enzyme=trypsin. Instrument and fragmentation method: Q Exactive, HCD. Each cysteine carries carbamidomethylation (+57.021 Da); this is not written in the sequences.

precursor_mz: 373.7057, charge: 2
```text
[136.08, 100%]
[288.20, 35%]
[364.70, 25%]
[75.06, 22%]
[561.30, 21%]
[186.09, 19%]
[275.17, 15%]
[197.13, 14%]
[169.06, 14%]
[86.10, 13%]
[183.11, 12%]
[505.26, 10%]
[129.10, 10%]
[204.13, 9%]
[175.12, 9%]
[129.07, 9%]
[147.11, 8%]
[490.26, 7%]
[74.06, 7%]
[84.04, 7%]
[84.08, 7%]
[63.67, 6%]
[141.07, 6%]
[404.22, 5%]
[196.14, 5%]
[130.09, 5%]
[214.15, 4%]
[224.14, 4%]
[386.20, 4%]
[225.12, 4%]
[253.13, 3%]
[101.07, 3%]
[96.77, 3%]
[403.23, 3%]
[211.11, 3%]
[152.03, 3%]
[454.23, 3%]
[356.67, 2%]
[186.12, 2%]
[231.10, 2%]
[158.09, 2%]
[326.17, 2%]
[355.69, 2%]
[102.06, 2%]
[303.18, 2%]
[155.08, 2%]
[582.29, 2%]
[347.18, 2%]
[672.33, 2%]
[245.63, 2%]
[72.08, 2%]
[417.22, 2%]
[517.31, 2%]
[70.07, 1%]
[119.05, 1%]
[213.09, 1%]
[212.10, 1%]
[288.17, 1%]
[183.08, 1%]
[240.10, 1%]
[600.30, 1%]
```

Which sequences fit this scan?
QLTEAGK (99%)

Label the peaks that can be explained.
74.06 [imm. T], 84.04 [imm. E-H2O], 84.08 [imm. K-NH3], 86.10 [imm. L/I], 101.07 [a1], 102.06 [imm. E], 129.10 [y1-H2O], 130.09 [y1-NH3], 147.11 [y1], 186.12 [y2-H2O], 204.13 [y2], 214.15 [a2], 224.14 [b2-H2O], 225.12 [b2-NH3], 253.13 [y5++], 275.17 [y3], 326.17 [b3-NH3], 364.70 [parent-H2O++], 386.20 [y4-H2O], 404.22 [y4], 454.23 [b4-H2O], 505.26 [y5], 582.29 [b6-H2O], 600.30 [b6]

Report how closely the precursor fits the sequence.
The error is -0.2 ppm relative to the theoretical m/z of 373.7058.

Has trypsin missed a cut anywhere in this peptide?
No.

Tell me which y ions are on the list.
y1, y2, y3, y4 and y5.